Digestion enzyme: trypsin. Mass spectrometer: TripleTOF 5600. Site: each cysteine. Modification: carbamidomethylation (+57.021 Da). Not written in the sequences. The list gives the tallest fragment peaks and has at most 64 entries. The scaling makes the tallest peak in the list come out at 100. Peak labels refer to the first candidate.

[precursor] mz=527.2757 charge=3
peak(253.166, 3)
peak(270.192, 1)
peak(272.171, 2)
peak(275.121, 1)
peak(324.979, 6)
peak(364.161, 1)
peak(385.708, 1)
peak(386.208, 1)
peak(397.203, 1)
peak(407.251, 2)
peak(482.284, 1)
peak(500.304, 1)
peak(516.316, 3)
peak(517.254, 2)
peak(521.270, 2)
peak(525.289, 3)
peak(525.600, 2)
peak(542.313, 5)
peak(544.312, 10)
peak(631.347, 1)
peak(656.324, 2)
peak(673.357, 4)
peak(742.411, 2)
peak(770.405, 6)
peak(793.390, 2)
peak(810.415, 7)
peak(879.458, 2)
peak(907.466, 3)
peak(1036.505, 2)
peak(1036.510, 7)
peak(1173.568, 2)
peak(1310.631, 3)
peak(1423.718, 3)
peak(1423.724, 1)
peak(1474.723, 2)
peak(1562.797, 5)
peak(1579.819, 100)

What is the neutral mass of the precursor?
Subtract 1.00728 from the m/z and multiply the result by 3: 1578.805 Da.

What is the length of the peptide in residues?
It has 13 residues.

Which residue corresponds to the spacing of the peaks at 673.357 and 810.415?
A residue mass of 137.059, that of histidine (H), matches the observed gap of 137.058.

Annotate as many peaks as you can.
y(2) (272.17); y(5) (542.31); y(6) (673.36); y(7) (810.42); y(9) (1036.51); y(10) (1173.57); y(11) (1310.63); b(2) (270.19); b(3) (407.25); b(4) (544.31); b(6) (770.41); b(6) 2+ (385.71); b(7) (907.47); y(5)-NH3 (525.29); y(6)-NH3 (656.32); y(7)-NH3 (793.39); y(7)-NH3 2+ (397.20); b(2)-NH3 (253.17); a(4) (516.32); a(6) (742.41); p-H2O 3+ (521.27); p (1579.82); internal HPE (364.16)

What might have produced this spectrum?
IRHHPEHMGGRPR
Assignment confidence: confident, 99%
Alternative assignments: none

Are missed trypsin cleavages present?
1 left uncut: after R2.

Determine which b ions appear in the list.
b2, b3, b4, b6 and b7.